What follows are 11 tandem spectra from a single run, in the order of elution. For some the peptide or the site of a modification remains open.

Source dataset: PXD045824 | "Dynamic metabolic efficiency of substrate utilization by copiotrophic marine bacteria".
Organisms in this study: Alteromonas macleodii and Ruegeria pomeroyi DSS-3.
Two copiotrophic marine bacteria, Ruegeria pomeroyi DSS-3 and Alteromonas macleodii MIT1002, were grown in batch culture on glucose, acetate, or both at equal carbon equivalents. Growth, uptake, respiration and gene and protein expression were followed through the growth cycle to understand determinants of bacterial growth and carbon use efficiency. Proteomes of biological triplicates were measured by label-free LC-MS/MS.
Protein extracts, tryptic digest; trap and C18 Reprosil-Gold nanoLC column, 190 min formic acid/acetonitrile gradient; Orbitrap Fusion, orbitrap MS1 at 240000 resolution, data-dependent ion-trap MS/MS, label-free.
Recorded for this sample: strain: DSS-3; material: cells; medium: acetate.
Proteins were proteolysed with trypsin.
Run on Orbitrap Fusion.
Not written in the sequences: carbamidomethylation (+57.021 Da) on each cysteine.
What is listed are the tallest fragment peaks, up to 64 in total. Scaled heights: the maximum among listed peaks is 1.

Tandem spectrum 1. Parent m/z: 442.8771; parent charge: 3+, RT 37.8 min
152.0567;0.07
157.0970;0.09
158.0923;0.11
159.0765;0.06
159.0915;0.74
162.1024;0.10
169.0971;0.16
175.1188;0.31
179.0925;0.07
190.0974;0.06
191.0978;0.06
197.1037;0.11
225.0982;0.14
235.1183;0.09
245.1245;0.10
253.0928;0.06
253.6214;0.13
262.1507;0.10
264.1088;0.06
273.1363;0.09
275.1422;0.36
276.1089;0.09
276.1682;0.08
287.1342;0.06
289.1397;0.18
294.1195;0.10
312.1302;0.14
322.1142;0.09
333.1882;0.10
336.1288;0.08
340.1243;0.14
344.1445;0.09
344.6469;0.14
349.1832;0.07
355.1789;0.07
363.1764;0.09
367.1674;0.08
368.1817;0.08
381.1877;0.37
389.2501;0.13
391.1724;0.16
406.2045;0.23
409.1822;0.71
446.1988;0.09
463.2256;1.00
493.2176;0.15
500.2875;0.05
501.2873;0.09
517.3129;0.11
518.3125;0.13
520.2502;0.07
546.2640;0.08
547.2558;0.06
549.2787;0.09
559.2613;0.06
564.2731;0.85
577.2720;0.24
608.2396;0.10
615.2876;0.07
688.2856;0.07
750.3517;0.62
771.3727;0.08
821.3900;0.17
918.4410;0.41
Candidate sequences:
1. PSSHPAWTGGSSR (high, 99%)
PTMs: none | Matched intensity: 72% | Backbone bonds with an ion: 10 of 12 | Species: Ruegeria pomeroyi | Peptide ends: one end was not made by the enzyme
Labelled peaks: 157.0970 = a2 | 158.0923 = y1-NH3 | 159.0765 = internal TG | 159.0915 = W immonium | 169.0971 = internal PA | 175.1188 = y1 | 197.1037 = internal SH-CO | 225.0982 = internal SH | 235.1183 = internal HP | 245.1245 = y2-NH3 | 253.6214 = b5(2+) | 262.1507 = y2 | 289.1397 = b6(2+) | 294.1195 = internal SSH-H2O | 312.1302 = internal SSH | 349.1832 = y3 | 355.1789 = internal PAW | 367.1674 = y7-NH3(2+) | 381.1877 = a4 | 391.1724 = b4-H2O | 406.2045 = y4 | 409.1822 = b4 | 446.1988 = y5-NH3 | 463.2256 = y5 | 546.2640 = y6-H2O | 549.2787 = a6 | 559.2613 = b6-H2O | 564.2731 = y6 | 577.2720 = b6 | 615.2876 = y12(2+) | 750.3517 = y7 | 821.3900 = y8 | 918.4410 = y9

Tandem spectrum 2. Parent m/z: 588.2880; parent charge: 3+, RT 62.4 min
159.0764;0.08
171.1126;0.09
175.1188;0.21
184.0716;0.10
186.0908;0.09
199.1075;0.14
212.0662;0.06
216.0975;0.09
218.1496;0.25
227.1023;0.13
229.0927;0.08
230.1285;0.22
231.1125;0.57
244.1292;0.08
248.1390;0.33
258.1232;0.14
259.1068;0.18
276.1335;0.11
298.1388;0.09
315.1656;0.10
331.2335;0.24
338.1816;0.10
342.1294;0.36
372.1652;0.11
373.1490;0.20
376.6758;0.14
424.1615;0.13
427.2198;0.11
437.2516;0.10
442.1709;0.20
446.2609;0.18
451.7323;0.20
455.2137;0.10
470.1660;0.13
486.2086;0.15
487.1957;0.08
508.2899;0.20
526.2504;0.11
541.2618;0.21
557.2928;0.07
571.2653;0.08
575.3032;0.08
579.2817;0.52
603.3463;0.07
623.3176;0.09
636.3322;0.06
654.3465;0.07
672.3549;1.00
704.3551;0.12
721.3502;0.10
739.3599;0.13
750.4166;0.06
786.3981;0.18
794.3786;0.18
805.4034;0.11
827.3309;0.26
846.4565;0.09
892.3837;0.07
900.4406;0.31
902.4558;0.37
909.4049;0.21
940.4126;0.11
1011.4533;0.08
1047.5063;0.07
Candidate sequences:
1. KDPEAPTIDGNDAVYR at M+2 (high, 99%)
PTMs: none | Matched intensity: 18% | Backbone bonds with an ion: 10 of 15 | Species: Ruegeria pomeroyi
Labelled peaks: 175.1188 = y1 | 227.1023 = b2-NH3 | 244.1292 = b2 | 338.1816 = y2 | 437.2516 = y3 | 455.2137 = y8(2+) | 508.2899 = y4 | 541.2618 = b5 | 623.3176 = y5 | 721.3502 = b7-H2O | 739.3599 = b7 | 794.3786 = y7 | 892.3837 = y8-NH3 | 909.4049 = y8

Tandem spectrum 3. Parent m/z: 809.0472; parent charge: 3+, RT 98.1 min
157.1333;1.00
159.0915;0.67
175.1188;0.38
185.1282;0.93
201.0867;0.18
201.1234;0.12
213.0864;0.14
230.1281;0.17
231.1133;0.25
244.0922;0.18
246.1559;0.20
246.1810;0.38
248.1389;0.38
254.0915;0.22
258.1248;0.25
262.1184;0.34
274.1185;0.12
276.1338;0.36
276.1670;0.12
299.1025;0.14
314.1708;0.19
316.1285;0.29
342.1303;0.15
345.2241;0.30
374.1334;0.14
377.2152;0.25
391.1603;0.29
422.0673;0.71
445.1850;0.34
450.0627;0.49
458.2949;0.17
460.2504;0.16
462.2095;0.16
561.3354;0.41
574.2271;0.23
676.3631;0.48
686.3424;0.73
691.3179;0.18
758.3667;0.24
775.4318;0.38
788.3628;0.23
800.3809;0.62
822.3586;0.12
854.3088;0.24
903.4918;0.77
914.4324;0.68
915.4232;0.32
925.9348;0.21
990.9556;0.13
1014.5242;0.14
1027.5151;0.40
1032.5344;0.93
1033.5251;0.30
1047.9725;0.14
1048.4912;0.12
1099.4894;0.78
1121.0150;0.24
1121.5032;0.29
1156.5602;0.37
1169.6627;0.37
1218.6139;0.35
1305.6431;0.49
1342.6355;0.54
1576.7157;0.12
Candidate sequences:
1. AIFNEFQGGSFKPEDVD[-18.0106]GSGDVK (very low, 15%)
2. AIFNEFQGGSFKPEDVDGSGD[-18.0106]VK (very low, 15%)
3. other (medium, 70%)
The fragments leave the site open.
Labelled peaks under the best match: 157.1333 = a2 | 185.1282 = b2 | 246.1810 = y2 | 758.3667 = y8 | 788.3628 = y16(2+) | 925.9348 = y18(2+) | 1099.4894 = y11 | 1121.0150 = y21(2+)

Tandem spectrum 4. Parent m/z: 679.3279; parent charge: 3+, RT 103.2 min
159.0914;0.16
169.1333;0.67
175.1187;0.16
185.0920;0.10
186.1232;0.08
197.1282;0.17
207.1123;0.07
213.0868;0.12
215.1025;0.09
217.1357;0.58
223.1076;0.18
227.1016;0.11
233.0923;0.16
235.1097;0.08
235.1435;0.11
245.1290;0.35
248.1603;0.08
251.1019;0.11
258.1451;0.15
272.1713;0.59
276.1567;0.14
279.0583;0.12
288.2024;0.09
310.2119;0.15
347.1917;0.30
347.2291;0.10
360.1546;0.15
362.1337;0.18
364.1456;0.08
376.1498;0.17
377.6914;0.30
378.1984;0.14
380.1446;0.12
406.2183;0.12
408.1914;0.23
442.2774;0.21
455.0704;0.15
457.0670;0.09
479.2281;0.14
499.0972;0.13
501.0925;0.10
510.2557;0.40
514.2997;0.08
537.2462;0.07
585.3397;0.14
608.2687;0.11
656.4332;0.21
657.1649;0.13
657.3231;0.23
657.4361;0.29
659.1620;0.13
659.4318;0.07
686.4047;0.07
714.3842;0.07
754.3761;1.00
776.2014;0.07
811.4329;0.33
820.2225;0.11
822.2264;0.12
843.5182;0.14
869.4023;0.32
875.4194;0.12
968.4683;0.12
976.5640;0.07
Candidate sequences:
1. EFTGISDPYDVPEAPELR at M+1 (fairly high, 90%)
PTMs: none | Matched intensity: 10% | Backbone bonds with an ion: 6 of 17 | Species: Ruegeria pomeroyi
Labelled peaks: 175.1187 = y1 | 288.2024 = y2 | 360.1546 = b3-H2O | 406.2183 = y7(2+) | 514.2997 = y4 | 585.3397 = y5 | 714.3842 = y6 | 811.4329 = y7

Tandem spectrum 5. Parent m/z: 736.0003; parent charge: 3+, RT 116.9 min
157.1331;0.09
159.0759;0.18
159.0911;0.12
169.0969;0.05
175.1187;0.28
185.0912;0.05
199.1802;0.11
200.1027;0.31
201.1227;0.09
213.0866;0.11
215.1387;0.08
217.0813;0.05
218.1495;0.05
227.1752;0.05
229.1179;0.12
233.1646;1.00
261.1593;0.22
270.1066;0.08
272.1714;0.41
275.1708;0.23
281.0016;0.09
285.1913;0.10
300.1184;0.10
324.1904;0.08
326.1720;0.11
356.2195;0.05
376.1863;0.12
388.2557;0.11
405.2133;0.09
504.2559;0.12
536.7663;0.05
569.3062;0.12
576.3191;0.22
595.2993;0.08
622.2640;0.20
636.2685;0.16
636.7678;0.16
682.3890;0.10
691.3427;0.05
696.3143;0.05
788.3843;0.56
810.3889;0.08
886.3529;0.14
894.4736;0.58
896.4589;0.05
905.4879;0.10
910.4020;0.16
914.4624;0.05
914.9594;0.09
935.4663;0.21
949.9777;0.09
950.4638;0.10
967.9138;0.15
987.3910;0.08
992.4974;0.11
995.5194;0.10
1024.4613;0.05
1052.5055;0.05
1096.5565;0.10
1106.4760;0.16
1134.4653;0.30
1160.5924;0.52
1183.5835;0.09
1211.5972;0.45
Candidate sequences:
1. SAIDSGAFDTFHFPDGMIGAK with a sodium ion in place of a proton (+21.982 Da) (unlocalised) (fairly high, 90%)
Species: Ruegeria pomeroyi
Labelled peaks: 159.0759 = b2 | 201.1227 = y2-NH3 | 218.1495 = y2 | 270.1066 = internal PDG | 275.1708 = y3 | 388.2557 = y4 | 536.7663 = y10(2+) | 576.3191 = y6 | 636.2685 = b12(2+) | 636.7678 = b12(2+) isotope | 691.3427 = y7 | 788.3843 = y8 | 886.3529 = b9 | 910.4020 = y17(2+) | 935.4663 = y9 | 967.9138 = y18(2+) | 987.3910 = b10 | 1024.4613 = y19(2+) | 1106.4760 = a11 | 1134.4653 = b11

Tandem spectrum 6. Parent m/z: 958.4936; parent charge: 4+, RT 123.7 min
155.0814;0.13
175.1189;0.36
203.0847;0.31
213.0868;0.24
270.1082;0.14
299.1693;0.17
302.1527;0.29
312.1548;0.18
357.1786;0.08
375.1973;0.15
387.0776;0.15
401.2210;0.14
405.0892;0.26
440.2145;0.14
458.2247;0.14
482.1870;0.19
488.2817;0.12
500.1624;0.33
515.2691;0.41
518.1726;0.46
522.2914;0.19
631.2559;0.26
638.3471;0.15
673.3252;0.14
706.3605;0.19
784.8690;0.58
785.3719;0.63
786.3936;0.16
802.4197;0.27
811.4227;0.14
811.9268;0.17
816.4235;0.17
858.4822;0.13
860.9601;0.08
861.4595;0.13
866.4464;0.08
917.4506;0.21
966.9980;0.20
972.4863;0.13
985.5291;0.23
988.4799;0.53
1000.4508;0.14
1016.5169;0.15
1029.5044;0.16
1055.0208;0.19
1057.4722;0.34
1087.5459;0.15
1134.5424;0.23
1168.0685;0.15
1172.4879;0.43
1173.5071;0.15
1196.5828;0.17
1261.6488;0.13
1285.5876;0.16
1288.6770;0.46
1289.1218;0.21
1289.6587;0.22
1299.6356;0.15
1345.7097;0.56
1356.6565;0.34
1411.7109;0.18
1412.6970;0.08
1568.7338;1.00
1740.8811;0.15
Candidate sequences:
1. MAVVSNGGLRPSQNPLVETVIVPDGPDVADQWIAER at M+1 (fairly high, 90%)
PTMs: none | Matched intensity: 47% | Backbone bonds with an ion: 17 of 35 | Species: Ruegeria pomeroyi
Labelled peaks: 175.1189 = y1 | 203.0847 = b2 | 270.1082 = internal PDG | 302.1527 = b3 | 312.1548 = internal VPD | 375.1973 = y3 | 401.2210 = b4 | 482.1870 = internal PDGPD | 488.2817 = y4 | 706.3605 = b14(2+) | 784.8690 = y14(2+) | 785.3719 = y14(2+) isotope | 802.4197 = y6 | 811.4227 = b16(2+) | 811.9268 = b16(2+) isotope | 860.9601 = b17(2+) | 861.4595 = b17(2+) isotope | 917.4506 = y7 | 966.9980 = b19-H2O(2+) | 985.5291 = b10 | 988.4799 = y8 | 1087.5459 = y9 | 1299.6356 = y11 | 1356.6565 = y12 | 1411.7109 = b14 | 1568.7338 = y14

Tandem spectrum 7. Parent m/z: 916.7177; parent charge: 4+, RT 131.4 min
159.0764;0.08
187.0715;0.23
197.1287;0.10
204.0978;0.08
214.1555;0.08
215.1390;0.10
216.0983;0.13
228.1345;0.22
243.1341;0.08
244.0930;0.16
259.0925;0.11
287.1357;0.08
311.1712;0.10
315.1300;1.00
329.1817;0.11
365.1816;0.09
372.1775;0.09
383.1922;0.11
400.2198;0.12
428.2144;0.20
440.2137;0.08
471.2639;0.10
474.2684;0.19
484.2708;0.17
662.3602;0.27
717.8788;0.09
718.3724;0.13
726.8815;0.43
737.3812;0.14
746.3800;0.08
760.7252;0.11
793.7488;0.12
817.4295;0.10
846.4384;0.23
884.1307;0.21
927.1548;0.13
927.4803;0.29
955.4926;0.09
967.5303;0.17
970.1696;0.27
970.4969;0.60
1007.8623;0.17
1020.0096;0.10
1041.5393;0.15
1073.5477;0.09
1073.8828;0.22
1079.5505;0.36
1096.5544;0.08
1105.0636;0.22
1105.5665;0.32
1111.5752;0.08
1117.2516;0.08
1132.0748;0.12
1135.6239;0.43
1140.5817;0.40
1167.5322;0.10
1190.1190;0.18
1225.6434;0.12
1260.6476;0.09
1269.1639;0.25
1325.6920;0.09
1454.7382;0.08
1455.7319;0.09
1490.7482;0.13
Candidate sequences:
1. ADQINTLEELSAVAGLESLAADEPREPVRDELGR (very low, 25%)
2. ADQINTLEELSAVAGLETVAADEPREPVRDELGR (very low, 15%)
3. other (low, 60%)
More than one sequence is compatible with the scan.
Labelled peaks under the best match: 159.0764 = a2 | 187.0715 = b2 | 197.1287 = internal PV | 215.1390 = internal TL | 216.0983 = internal NT | 228.1345 = internal IN | 243.1341 = internal LE | 244.0930 = internal DQ | 259.0925 = internal EE | 287.1357 = a3 | 311.1712 = internal INT-H2O | 315.1300 = b3 | 329.1817 = internal INT | 372.1775 = internal LEE | 400.2198 = a4 | 428.2144 = b4 | 471.2639 = y8(2+) | 474.2684 = y4 | 662.3602 = y11(2+) | 717.8788 = y12-H2O(2+) | 718.3724 = y12-NH3(2+) | 726.8815 = y12(2+) | 760.7252 = y21(3+) | 793.7488 = y22(3+) | 817.4295 = y23(3+) | 846.4384 = y24(3+) | 884.1307 = y25(3+) | 927.1548 = y26(3+) | 955.4926 = y17(2+) | 970.1696 = y27(3+) | 970.4969 = y27(3+) isotope | 1007.8623 = y28(3+) | 1020.0096 = y18(2+) | 1041.5393 = y29(3+) | 1079.5505 = y30(3+) | 1096.5544 = y20-NH3(2+) | 1105.0636 = y20(2+) | 1105.5665 = y20(2+) isotope | 1117.2516 = y31(3+) | 1132.0748 = y21-NH3(2+) | 1140.5817 = y21(2+) | 1190.1190 = y22(2+) | 1225.6434 = y23(2+) | 1260.6476 = y24-NH3(2+) | 1269.1639 = y24(2+) | 1325.6920 = y25(2+) | 1454.7382 = y27(2+) | 1455.7319 = b14

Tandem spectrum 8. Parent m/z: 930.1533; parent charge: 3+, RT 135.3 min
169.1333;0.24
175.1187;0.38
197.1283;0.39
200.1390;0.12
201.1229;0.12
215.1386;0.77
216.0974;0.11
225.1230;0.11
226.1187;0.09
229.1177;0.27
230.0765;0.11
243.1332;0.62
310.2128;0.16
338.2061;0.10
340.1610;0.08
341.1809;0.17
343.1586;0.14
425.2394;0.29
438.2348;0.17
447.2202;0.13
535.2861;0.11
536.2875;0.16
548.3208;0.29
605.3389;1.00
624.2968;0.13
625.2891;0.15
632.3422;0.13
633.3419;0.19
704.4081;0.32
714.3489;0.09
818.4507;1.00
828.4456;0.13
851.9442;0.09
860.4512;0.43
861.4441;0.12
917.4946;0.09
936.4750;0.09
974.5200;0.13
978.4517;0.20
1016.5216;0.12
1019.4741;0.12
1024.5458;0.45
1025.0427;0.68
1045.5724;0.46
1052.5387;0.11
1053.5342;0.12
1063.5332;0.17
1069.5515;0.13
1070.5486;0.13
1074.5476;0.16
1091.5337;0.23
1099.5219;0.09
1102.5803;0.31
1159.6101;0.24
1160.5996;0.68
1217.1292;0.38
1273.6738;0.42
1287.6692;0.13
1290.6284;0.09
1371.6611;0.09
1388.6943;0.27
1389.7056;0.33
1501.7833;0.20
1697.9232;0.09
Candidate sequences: not identified

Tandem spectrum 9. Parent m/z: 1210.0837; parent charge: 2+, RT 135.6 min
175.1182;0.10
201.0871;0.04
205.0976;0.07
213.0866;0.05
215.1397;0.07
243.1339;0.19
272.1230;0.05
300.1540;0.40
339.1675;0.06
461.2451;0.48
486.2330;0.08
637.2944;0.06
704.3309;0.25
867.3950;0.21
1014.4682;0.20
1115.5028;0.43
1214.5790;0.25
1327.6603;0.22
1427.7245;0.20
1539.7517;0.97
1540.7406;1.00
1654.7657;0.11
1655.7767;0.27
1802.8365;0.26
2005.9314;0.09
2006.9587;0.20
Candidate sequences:
1. IEGIGFFDPDIVTFYGADGTGAR at M+1 (high, 99%)
PTMs: none | Matched intensity: 69% | Backbone bonds with an ion: 13 of 22 | Species: Ruegeria pomeroyi
Labelled peaks: 175.1182 = y1 | 205.0976 = internal GF | 213.0866 = internal DP | 215.1397 = a2 | 243.1339 = b2 | 300.1540 = b3 | 461.2451 = y5 | 704.3309 = y8 | 867.3950 = y9 | 1014.4682 = y10 | 1115.5028 = y11 | 1214.5790 = y12 | 1327.6603 = y13 | 1539.7517 = y15 | 1654.7657 = y16 | 1655.7767 = y16 isotope | 2005.9314 = y19

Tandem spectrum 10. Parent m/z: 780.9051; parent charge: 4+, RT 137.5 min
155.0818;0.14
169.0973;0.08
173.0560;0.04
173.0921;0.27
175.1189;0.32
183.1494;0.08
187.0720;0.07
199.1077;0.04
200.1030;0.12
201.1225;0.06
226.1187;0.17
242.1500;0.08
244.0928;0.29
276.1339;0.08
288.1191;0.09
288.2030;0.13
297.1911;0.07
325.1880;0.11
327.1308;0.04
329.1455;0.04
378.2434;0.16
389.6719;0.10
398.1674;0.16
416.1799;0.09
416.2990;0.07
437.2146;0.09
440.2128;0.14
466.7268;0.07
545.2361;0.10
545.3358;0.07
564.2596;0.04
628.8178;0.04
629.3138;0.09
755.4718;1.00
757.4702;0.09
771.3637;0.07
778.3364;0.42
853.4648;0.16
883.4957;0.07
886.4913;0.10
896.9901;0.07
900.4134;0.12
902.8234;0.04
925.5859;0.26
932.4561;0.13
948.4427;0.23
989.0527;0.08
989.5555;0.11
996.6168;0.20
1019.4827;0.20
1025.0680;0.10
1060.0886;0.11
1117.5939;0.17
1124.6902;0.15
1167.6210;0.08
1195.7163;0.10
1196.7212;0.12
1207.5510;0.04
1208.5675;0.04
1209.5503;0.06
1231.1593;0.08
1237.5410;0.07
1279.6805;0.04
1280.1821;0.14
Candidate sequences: unidentified

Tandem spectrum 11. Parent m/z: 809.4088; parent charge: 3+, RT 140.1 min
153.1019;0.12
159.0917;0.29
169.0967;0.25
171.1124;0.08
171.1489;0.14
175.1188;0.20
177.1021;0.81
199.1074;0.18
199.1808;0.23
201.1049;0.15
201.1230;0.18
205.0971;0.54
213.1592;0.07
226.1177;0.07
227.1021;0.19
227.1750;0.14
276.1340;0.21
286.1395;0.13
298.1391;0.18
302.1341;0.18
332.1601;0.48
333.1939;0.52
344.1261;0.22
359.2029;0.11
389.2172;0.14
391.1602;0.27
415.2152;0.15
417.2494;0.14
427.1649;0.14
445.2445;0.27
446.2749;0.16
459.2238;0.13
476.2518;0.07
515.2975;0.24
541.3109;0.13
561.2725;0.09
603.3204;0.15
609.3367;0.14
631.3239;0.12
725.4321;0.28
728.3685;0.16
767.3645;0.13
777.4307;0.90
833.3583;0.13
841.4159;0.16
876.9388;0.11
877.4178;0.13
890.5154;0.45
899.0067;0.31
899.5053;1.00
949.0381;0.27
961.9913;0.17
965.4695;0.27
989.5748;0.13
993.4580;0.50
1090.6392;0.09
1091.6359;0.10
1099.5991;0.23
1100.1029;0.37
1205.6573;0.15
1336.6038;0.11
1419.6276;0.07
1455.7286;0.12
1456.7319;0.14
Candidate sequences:
1. GFADLGIAPEPMDTVLPAYLWK with a sodium ion in place of a proton (+21.982 Da); the site is not settled (fairly high, 90%)
Species: Ruegeria pomeroyi
Labelled peaks: 159.0917 = W immonium | 169.0967 = internal AP | 171.1124 = internal LG | 177.1021 = a2 | 201.1230 = internal TV | 205.0971 = b2 | 213.1592 = internal VL | 276.1340 = b3 | 286.1395 = internal DLG | 332.1601 = internal PAY | 333.1939 = y2 | 344.1261 = internal PMD | 389.2172 = y6(2+) | 391.1602 = b4 | 445.2445 = internal LPAY | 446.2749 = y3 | 561.2725 = b6 | 603.3204 = y10(2+) | 609.3367 = y4 | 631.3239 = internal PAYLW | 777.4307 = y6 | 841.4159 = y14(2+) | 876.9388 = y15(2+) | 890.5154 = y7 | 961.9913 = y17(2+) | 965.4695 = a10 | 989.5748 = y8 | 993.4580 = b10 | 1090.6392 = y9 | 1091.6359 = y9 isotope | 1205.6573 = y10 | 1336.6038 = b13 | 1419.6276 = b14-H2O